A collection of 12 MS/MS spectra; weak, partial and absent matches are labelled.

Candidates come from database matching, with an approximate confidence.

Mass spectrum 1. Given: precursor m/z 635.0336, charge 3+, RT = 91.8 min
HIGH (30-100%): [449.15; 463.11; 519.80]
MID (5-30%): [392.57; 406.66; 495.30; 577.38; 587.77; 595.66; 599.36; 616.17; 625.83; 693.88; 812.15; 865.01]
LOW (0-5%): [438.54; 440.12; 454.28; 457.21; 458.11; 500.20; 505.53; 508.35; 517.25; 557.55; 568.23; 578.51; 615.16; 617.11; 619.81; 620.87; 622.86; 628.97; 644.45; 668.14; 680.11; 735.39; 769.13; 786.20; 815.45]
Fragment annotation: y4 (517.25) | y5-NH3 (599.36)
Possible peptides:
* [+229.1629]-YSSIPVIQGIVNEVR [fairly high]

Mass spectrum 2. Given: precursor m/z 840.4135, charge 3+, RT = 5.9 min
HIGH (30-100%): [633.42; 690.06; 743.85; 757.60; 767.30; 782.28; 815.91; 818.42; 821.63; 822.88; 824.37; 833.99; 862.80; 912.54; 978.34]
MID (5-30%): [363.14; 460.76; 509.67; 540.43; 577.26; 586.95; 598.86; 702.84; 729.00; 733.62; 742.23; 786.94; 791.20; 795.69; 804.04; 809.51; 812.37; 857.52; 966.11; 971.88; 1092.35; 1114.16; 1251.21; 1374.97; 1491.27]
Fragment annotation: none
Possible peptides: unidentified

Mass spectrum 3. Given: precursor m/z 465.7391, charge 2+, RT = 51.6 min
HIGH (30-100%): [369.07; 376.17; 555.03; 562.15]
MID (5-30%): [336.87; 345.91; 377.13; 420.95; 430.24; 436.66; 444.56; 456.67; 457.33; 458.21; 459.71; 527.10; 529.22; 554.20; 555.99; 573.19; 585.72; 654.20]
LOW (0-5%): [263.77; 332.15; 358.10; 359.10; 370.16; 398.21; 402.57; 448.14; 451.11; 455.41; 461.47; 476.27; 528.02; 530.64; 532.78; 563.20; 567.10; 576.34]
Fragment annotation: none
Possible peptides: unidentified

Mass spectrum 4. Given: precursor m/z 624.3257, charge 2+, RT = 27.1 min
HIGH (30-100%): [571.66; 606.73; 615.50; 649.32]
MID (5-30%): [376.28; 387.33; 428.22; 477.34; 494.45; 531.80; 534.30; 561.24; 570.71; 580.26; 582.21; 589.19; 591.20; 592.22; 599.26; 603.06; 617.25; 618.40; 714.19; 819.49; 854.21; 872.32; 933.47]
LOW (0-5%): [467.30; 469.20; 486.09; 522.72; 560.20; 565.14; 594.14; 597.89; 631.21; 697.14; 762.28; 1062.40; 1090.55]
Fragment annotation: none
Possible peptides: no peptide assigned

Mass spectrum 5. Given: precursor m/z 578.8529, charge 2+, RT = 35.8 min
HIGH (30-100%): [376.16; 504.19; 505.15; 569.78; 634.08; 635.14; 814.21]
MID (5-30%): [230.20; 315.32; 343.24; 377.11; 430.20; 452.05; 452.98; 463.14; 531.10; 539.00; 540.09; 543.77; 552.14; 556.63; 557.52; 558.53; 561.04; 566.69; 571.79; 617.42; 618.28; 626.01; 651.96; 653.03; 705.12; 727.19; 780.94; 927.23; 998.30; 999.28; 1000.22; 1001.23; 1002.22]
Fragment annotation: none
Possible peptides: unknown

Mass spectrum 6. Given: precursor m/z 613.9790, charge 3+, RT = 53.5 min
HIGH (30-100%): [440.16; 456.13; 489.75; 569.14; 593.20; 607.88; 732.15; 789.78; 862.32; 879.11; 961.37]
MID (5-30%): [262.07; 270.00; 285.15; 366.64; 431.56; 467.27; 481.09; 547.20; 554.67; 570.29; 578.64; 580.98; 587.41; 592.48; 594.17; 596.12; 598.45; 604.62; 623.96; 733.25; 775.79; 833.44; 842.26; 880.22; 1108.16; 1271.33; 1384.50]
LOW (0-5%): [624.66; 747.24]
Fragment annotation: none
Possible peptides: unidentified

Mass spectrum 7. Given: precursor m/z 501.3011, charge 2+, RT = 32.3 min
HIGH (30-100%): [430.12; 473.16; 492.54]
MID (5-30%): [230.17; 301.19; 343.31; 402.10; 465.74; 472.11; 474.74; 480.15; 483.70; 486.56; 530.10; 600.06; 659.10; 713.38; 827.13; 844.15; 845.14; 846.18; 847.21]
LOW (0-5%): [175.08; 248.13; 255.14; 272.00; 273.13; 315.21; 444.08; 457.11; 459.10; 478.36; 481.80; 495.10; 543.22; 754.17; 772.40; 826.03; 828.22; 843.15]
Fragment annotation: y1 +R (175.08) | y3 +LN (402.10) | y4 +G (459.10) | y4^2 (230.17) | y5 +A (530.10) | y6 +E (659.10) | b2 +[+229.1629]-LE (472.11) | b3 +A (543.22) | b4 +G (600.06) | b5 +L (713.38) | b6 +N (827.13) | y2-NH3 (272.00) | a1 (315.21) | a2 (444.08) | precursor-H2O^2 (492.54) | b6 M+1 (828.22)
Possible peptides:
* [+229.1629]-LEAGLNR [fairly high]

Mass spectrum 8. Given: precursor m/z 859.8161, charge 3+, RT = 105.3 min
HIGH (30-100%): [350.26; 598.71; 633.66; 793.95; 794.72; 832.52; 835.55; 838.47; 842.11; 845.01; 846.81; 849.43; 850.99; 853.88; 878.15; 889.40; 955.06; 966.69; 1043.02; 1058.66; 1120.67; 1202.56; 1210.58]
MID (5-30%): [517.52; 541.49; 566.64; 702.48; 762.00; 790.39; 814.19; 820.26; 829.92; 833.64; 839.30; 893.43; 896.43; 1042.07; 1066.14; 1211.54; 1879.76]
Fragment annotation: y4 (541.49) | y6^2 +SA (350.26) | y15^2 (829.92) | b5 (832.52) | b12^2 (790.39) | b20^2 (1202.56) | b18-H2O^2 (1058.66) | precursor-H2O^3 (853.88)
Possible peptides:
* [+229.1629]-LNNFNSYLAILSALDSAPIRR [fairly high]

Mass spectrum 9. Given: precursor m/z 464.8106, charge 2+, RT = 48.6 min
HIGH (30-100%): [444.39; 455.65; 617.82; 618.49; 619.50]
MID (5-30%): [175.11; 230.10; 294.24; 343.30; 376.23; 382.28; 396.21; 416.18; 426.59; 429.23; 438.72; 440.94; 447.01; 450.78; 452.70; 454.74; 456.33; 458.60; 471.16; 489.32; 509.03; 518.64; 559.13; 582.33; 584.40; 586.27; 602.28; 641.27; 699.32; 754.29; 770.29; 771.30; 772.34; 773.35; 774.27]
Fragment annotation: y1 +R (175.11) | y6 (586.27) | b1 +[+229.1629]-L (343.30) | b3 +AG (471.16) | b4 +L (584.40) | b5 +G (641.27) | b6 +L (754.29) | b2-H2O (396.21) | precursor-H2O^2 (455.65)
Possible peptides:
* [+229.1629]-LAGLGLR [very low]

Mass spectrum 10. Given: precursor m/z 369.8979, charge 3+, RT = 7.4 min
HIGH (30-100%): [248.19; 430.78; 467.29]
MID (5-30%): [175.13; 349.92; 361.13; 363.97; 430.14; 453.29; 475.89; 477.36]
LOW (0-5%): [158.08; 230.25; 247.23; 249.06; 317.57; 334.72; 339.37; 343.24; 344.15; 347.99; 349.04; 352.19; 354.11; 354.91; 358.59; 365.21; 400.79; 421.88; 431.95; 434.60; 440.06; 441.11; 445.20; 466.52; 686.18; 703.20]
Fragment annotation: none
Possible peptides: none found

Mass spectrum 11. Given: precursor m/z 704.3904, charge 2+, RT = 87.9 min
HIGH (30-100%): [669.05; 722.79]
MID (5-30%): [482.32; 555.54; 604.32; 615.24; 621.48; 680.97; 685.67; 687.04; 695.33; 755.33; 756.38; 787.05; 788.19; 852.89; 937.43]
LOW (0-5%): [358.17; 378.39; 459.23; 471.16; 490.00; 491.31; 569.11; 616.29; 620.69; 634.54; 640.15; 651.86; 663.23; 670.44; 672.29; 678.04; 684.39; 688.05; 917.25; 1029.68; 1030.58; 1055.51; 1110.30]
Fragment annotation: none
Possible peptides: no confident match

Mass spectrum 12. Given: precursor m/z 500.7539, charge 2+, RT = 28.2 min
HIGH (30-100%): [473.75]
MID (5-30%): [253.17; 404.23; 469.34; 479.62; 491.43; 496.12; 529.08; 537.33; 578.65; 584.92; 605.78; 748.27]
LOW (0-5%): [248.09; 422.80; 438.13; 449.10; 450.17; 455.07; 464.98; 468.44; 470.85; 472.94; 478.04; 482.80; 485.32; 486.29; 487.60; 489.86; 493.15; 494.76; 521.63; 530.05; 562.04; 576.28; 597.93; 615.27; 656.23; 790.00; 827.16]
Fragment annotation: none
Possible peptides: not identified

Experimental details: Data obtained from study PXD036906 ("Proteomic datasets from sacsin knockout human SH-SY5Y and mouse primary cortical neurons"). Taxon: Mus musculus. Cleavage enzyme: trypsin. How were the ions fragmented? By CID. Low-resolution MS/MS; allow 0.5 m/z on fragment masses.